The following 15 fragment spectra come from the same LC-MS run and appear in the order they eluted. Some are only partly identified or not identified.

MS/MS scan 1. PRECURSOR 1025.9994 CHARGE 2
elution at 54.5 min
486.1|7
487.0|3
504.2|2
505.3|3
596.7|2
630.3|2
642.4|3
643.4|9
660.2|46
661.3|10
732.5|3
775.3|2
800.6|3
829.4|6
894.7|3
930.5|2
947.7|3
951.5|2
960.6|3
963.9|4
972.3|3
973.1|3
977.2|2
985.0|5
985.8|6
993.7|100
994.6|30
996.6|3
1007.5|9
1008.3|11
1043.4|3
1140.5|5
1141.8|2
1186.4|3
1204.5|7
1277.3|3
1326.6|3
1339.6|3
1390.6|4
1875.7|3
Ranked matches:
#1 MIQEQTM[Oxidation]LNVADNSGARR as its M+1 isotope (prob. 65%)
#2 M[Oxidation]IQEQTMLNVADNSGARR as its M+1 isotope (prob. 25%)
Same sequence; the site is what is uncertain.
From protein: Large ribosomal subunit protein uL14 (rplN, P0ADY5)
Annotation (best match): 660.2 [y6]; 661.3 [y6 13C]; 643.4 [y6-NH3]; 1204.5 [b10]; 829.4 [y8-NH3]; 1390.6 [b12]; 1875.7 [b17]; 642.4 [y6-H2O]; 1186.4 [b10-H2O]; 775.3 [y7]; 630.3 [b5]

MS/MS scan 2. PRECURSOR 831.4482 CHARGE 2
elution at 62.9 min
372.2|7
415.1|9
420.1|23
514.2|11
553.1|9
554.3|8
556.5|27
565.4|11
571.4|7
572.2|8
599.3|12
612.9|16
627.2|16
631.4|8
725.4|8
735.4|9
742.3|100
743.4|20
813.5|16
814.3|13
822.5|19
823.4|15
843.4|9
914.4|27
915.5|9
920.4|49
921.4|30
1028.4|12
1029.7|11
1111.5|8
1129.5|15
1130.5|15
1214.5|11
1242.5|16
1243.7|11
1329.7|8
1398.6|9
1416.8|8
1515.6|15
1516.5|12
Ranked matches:
#1 RTNAALDTANTISSVK (prob. 99%)
From protein: Chaperone protein HscA (hscA, P0A6Z2) | Order not fixed by the main ion series: R1-N3
Annotation: 742.3 [b7]; 920.4 [y9]; 921.4 [y9 13C]; 914.4 [b9]; 420.1 [y4]; 743.4 [b7 13C]; 822.5 [parent-H2O 2+]; 627.2 [b6]; 1242.5 [b12]; 1130.5 [y11-H2O]; 1129.5 [b11]; 1515.6 [b15]; 1028.4 [b10]; 599.3 [a6]; 1516.5 [b15 13C]; 1243.7 [b12 13C]; 514.2 [b5]; 565.4 [b11 2+]; 843.4 [b8]; 415.1 [a4]; 1398.6 [b14-H2O]; 915.5 [b9 13C]; 725.4 [b7-NH3]; 1416.8 [b14]; 1329.7 [b13]; 1111.5 [b11-H2O]; 372.2 [b3]

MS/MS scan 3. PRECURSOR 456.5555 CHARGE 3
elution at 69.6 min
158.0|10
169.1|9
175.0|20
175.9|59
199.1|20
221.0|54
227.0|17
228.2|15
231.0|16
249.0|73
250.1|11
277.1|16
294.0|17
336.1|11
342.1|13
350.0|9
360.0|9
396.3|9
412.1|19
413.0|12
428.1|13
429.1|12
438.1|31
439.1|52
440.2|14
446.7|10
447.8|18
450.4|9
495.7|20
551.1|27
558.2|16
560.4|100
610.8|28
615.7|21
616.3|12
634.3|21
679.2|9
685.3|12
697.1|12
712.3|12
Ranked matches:
#1 FTEGFDIEN[Ammonia-loss]GKK (prob. 70%)
Annotation: 560.4 [y10 2+]; 249.0 [b2]; 221.0 [a2]; 610.8 [y11 2+]; 495.7 [y9 2+]; 558.2 [y5]; 697.1 [b6]; 336.1 [y6 2+]

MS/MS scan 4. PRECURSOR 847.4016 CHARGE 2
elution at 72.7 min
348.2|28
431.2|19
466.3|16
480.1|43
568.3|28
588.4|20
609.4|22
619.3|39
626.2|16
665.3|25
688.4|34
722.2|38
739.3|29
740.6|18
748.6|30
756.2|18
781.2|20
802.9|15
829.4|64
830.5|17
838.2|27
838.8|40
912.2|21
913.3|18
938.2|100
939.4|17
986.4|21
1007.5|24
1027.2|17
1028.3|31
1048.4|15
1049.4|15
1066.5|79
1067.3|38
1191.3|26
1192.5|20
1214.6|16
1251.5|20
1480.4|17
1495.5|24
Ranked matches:
#1 VVEDGKQSELEAMCR (prob. 99%)
From protein: Phosphoenolpyruvate carboxylase (ppc, Q8X743) | Order not fixed by the main ion series: E3-D4, G5-K6, S8-E9, L10-E11, A12-R15
Annotation: 938.2 [y8]; 1066.5 [y9]; 480.1 [y4]; 838.8 [parent-H2O 2+]; 722.2 [y6]; 1067.3 [y9 13C]; 739.3 [b7-NH3]; 1495.5 [y13]; 1251.5 [y11]; 756.2 [b7]; 939.4 [y8 13C]; 626.2 [y11 2+]; 1049.4 [y9-NH3]; 1048.4 [y9-H2O]

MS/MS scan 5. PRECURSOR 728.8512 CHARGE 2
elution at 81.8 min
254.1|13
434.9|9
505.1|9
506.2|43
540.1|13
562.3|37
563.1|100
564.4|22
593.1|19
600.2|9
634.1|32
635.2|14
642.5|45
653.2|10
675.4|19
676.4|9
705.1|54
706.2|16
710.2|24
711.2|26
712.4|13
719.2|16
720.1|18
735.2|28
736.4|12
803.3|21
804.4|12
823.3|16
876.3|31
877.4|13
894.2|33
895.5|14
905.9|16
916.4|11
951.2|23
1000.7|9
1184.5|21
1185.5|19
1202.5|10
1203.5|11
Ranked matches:
#1 N[Ammonia-loss]QYYGITAGPAYR (prob. 30%)
#2 NQ[Ammonia-loss]YYGITAGPAYR (prob. 10%)
Same sequence; the site is what is uncertain.
Annotation (best match): 563.1 [y5]; 705.1 [b6-NH3]; 506.2 [y4]; 894.2 [b8]; 634.1 [y6]; 876.3 [b8-H2O]; 735.2 [y7]; 951.2 [b9]; 823.3 [b7]; 706.2 [b6-NH3 13C]; 635.2 [y6 13C]; 877.4 [b8-H2O 13C]; 736.4 [y7 13C]

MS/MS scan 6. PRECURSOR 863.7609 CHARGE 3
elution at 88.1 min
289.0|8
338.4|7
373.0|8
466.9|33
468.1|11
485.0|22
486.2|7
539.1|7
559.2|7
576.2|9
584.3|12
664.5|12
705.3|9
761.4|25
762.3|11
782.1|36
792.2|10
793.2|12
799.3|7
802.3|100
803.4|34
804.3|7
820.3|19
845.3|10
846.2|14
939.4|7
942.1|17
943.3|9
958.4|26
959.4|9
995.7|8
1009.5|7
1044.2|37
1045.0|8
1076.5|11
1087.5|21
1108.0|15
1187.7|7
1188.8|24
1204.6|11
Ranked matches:
#1 N[Ammonia-loss]NGSEVQSLDPHKIEGVPESNISR (prob. 30%)
#2 NN[Ammonia-loss]GSEVQSLDPHKIEGVPESNISR (prob. 30%)
#3 NNGSEVQ[Ammonia-loss]SLDPHKIEGVPESNISR (prob. 10%)
Same sequence; the site is what is uncertain.
Annotation (best match): 802.3 [y7]; 1044.2 [y19-H2O 2+]; 782.1 [y14 2+]; 803.4 [y7 13C]; 958.4 [y9]; 485.0 [b5]; 1087.5 [y10]; 1108.0 [b21 2+]; 584.3 [b6]; 845.3 [b16 2+]; 576.2 [y5]; 705.3 [y6]; 959.4 [y9 13C]; 486.2 [b5 13C]; 559.2 [y5-NH3]; 799.3 [b8]; 1009.5 [b10-H2O]; 939.4 [y17 2+]

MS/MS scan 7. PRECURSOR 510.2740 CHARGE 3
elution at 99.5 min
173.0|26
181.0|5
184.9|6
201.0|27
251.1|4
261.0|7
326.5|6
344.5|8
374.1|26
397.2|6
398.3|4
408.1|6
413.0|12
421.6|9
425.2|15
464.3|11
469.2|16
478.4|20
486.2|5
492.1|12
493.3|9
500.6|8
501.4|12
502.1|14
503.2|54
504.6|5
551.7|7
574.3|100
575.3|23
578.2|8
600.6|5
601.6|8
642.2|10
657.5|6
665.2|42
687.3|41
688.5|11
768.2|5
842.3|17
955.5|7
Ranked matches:
#1 [Formyl]-VIFDAMHALEAKR (prob. 40%)
Annotation: 574.3 [b5]; 503.2 [y4 or b4]; 687.3 [y6]; 374.1 [y3]; 575.3 [b5 13C]; 478.4 [y8 2+]; 842.3 [b7]; 469.2 [y8-H2O 2+]; 413.0 [y7 2+ or b7-H2O 2+]; 688.5 [y6 13C]; 421.6 [b7 2+]; 344.5 [y6 2+ or b6-H2O 2+]; 578.2 [b10 2+]; 955.5 [y8]

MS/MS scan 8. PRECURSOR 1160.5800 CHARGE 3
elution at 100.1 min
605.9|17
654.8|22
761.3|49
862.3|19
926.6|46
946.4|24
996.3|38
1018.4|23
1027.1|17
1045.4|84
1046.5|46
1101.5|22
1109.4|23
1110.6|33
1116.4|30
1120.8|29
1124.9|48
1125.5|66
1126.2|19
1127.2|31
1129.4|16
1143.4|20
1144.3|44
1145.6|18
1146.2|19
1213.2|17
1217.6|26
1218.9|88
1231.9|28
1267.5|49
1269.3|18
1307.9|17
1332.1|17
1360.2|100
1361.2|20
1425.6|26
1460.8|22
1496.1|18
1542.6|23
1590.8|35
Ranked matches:
#1 AC[Carbamidomethyl]EEAAEGQVVSPVNFNSPGQVVIAGHKEAVER as its M+1 isotope (prob. 65%)
#2 AC[Carbamidomethyl]EEAAEGQVVSPVNFNSPGQ[Deamidated]VVIAGHKEAVER (prob. 10%)
#3 AC[Carbamidomethyl]EEAAEGQVVSPVN[Deamidated]FNSPGQVVIAGHKEAVER (prob. 5%)
Annotation (best match): 1360.2 [y26 2+]; 1045.4 [b10]; 761.3 [b7]; 1267.5 [y24 2+]; 1124.9 [y21 2+]; 1046.5 [b10 13C]; 1144.3 [b11]; 996.3 [y9]; 1127.2 [b22-H2O 2+]; 1217.6 [y23 2+]; 946.4 [b9]; 1109.4 [y10]

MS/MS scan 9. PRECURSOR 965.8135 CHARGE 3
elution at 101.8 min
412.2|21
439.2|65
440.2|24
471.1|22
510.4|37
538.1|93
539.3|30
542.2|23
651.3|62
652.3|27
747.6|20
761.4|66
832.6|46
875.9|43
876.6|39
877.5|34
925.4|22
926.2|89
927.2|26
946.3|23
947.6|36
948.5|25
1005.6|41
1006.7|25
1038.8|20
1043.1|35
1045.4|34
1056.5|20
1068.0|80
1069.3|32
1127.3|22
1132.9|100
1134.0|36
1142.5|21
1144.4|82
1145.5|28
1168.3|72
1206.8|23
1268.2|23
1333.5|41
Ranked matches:
#1 AC[Carbamidomethyl]EEAAEGQVVSPVNFNSPGQVVIAGHK as its M+1 isotope (prob. 60%)
#2 AC[Carbamidomethyl]EEAAEGQVVSPVN[Deamidated]FNSPGQVVIAGHK (prob. 15%)
Annotation (best match): 1144.4 [b11]; 1068.0 [y21 2+]; 761.4 [b7]; 832.6 [y16 2+]; 875.9 [y17 2+]; 1005.6 [y10]; 1045.4 [b10]; 1145.5 [b11 13C]; 1006.7 [y10 13C]; 1206.8 [y12]; 946.3 [b9]; 925.4 [y18 2+]; 1127.3 [b22-H2O 2+ or b11-NH3]; 412.2 [y4]

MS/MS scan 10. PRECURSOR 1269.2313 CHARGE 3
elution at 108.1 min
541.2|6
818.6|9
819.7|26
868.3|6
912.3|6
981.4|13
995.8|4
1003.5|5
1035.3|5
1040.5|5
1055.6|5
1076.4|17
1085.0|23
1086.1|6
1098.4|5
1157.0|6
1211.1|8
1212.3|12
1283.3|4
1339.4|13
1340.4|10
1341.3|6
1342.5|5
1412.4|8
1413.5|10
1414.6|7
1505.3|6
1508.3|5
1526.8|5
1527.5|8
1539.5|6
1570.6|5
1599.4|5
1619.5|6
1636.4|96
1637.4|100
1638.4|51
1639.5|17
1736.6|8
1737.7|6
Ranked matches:
#1 TLYYQNTRDGAEDAQDDLVPSIQDDGC[Carbamidomethyl]ESGAC[Carbamidomethyl]KI as its M+1 isotope (prob. 90%)
From protein: Ribonucleoside-diphosphate reductase 1 subunit alpha (nrdA, P00452) | Order not fixed by the main ion series: T1-Y4, Q5-G10, E12-D13, A14-L18, S21-I22, G26-I34
Annotation: 1637.4 [y15 13C]; 1636.4 [y15]; 1085.0 [b19 2+]; 1076.4 [b19-NH3 2+ or b19-H2O 2+]; 981.4 [y9]; 1339.4 [y12]; 1212.3 [b10]; 1340.4 [y12 13C]; 818.6 [y15 2+]; 1527.5 [b13]; 1211.1 [y11]; 868.3 [y16 2+]; 1619.5 [y15-NH3]; 1539.5 [y14]; 541.2 [b4]; 1570.6 [a14]; 1035.3 [b18 2+]; 1283.3 [b11]

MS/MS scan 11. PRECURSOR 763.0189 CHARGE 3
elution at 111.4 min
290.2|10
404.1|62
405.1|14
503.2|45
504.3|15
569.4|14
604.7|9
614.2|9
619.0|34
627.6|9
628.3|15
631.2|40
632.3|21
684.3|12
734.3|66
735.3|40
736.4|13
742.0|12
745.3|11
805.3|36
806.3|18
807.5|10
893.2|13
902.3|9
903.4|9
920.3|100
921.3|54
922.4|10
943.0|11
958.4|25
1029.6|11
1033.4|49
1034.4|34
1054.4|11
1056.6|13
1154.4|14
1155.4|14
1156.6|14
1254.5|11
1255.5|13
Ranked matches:
#1 TEFDKDNGFTVLDACQVNDR (prob. 99%)
From protein: Agmatinase (speB, P60652) | Order not fixed by the main ion series: T1-F9, D19-R20
Annotation: 920.3 [y8]; 734.3 [y6]; 404.1 [y3]; 921.3 [y8 13C]; 1033.4 [y9]; 503.2 [y4]; 735.3 [y6 13C]; 631.2 [y5]; 805.3 [y7]; 619.0 [b11-H2O 2+]; 1034.4 [y9 13C]; 632.3 [y5 13C]; 806.3 [y7 13C]; 504.3 [y4 13C]; 628.3 [b11 2+]; 569.4 [b10-H2O 2+]; 405.1 [y3 13C]; 1155.4 [b10]; 893.2 [b16 2+]; 684.3 [b12 2+]; 742.0 [b13 2+]; 1254.5 [b11]; 1054.4 [b9]; 290.2 [y2]; 614.2 [y5-NH3]; 902.3 [y8-H2O]

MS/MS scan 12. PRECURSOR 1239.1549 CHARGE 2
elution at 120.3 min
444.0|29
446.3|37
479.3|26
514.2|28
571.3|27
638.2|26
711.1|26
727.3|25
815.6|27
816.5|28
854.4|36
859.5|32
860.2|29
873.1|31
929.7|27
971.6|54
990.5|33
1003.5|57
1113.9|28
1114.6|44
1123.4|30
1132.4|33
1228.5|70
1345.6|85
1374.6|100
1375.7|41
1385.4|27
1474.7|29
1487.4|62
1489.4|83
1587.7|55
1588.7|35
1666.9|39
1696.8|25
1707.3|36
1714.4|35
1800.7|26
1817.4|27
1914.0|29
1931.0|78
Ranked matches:
#1 TMTVISEQVIKDQGATNLTDALK as its M+1 isotope (prob. 50%)
#2 TMTVISEQVIKDQ[Deamidated]GATNLTDALK (prob. 30%)
The extra dalton could be deamidation or an isotope peak.
Annotation (best match): 1374.6 [y13]; 1345.6 [b12]; 1931.0 [y18]; 1487.4 [y14]; 1003.5 [y10]; 1375.7 [y13 13C]; 446.3 [y4]; 1914.0 [y18-NH3]; 1696.8 [y16-H2O]

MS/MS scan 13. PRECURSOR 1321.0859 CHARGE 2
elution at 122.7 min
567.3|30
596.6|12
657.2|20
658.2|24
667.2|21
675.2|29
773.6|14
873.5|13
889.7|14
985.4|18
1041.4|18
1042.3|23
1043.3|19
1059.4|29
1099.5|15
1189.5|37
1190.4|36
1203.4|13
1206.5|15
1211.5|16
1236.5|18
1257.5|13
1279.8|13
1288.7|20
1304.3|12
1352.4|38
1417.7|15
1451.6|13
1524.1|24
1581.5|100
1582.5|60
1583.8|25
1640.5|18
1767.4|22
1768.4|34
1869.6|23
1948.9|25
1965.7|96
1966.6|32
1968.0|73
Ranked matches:
#1 DANTC[Carbamidomethyl]LPTWGTAYGMQNYAQYSK as its M+1 isotope (prob. 90%)
From protein: Probable bifunctional chitinase/lysozyme (chiA, P13656) | Order not fixed by the main ion series: D1-L6, P7-W9, G10-A12, G14-K23
Annotation: 1581.5 [y14]; 1965.7 [y17]; 1582.5 [y14 13C]; 1352.4 [y11]; 1189.5 [y10]; 1966.6 [y17 13C]; 1059.4 [b9]; 675.2 [b6]; 658.2 [b6-NH3]; 1042.3 [b9-NH3]; 1767.4 [b16 or y15]; 657.2 [b6-H2O]; 1043.3 [b9-NH3 13C]; 1041.4 [b9-H2O]; 1099.5 [b10-NH3]; 1451.6 [b13]; 873.5 [y7 or b8]

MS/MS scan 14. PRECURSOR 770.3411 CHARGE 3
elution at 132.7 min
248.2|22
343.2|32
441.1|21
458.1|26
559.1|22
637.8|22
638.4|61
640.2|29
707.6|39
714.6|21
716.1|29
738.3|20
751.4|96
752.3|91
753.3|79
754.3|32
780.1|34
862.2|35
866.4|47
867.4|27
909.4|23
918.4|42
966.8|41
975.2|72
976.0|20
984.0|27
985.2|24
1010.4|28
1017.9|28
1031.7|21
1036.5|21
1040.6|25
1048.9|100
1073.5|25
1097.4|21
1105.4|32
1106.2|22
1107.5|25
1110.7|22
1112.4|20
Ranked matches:
#1 VNEDEMYPGEAGIDIYNLTK with a calcium ion in place of two protons (+37.947 Da) (unlocalised) (prob. 90%)
From protein: DNA-directed RNA polymerase subunit beta (rpoB, P0A8V4)
Annotation: 1048.9 [y18 2+]; 751.4 [y6]; 975.2 [b17 2+]; 638.4 [y5]; 866.4 [y7]; 862.2 [y15 2+]; 780.1 [b14 2+]; 1105.4 [y19 2+]; 343.2 [b3]; 867.4 [y7 13C]; 984.0 [y17 2+]; 458.1 [b4]; 1107.5 [y10]; 559.1 [a5]; 248.2 [y2]; 1031.7 [b18 2+]; 714.6 [y13 2+]; 1036.5 [y9]; 441.1 [b4-NH3 or b7 2+]

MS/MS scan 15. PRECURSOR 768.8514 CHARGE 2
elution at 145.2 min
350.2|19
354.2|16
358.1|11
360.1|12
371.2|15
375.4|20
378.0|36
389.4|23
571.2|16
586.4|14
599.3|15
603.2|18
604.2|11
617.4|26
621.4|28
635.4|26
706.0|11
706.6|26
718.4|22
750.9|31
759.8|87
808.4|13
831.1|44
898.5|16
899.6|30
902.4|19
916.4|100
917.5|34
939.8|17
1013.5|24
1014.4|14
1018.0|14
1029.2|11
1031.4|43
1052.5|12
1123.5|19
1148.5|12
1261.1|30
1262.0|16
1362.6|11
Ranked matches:
#1 [Formyl]-MSMQDPIADMLTR (prob. 85%)
From protein: Small ribosomal subunit protein uS8 (rpsH, P0A7W9) | Order not fixed by the main ion series: M1-M3, D9-M10, L11-T12
Annotation: 916.4 [y8]; 759.8 [parent-H2O 2+]; 831.1 [b7]; 1031.4 [y9]; 378.0 [b3]; 917.5 [y8 13C]; 621.4 [b5]; 706.6 [y6]; 617.4 [y5-H2O]; 635.4 [y5]; 1013.5 [y9-H2O]; 389.4 [y3]; 718.4 [b6]; 902.4 [b8]; 350.2 [a3]; 603.2 [b5-H2O]; 898.5 [y8-H2O]; 371.2 [y3-H2O]; 1014.4 [y9-H2O 13C]; 360.1 [b3-H2O]; 1148.5 [b10]; 1362.6 [b12]

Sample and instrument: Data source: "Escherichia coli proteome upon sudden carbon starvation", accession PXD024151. Origin (species): Escherichia coli. Sample details: material: cells. Protease for the digest: trypsin. The instrument in this experiment was LTQ Orbitrap Elite; ions were fragmented by CID. Low-resolution MS/MS; allow 0.5 m/z on fragment masses.